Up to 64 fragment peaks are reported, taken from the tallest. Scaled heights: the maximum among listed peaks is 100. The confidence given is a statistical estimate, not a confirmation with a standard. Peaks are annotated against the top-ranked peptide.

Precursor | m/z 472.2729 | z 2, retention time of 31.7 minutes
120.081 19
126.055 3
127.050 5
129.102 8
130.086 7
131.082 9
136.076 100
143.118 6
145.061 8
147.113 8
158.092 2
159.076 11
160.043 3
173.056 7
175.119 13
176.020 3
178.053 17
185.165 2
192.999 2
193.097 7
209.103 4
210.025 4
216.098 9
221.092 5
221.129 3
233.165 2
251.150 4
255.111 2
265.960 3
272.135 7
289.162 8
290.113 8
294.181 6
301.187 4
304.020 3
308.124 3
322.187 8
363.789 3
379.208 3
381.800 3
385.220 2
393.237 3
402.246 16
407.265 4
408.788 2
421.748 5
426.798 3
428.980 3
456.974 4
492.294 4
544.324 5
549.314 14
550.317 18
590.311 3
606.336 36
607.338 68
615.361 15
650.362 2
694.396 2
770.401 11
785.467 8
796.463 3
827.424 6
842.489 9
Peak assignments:
120.08,imm F
158.09,y1-NH3
175.12,y1
233.17,a2
322.19,y2
796.46,y6
Candidate: FLFTLFR
Assignment confidence: moderate
Runners-up: nothing close
Observed mass: 942.531 Da

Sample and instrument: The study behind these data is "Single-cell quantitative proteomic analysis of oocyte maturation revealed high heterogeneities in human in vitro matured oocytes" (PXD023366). Organism(s): Homo sapiens. The proteins had been digested by trypsin. Acquisition details: instrument Q Exactive HF, fragmentation HCD.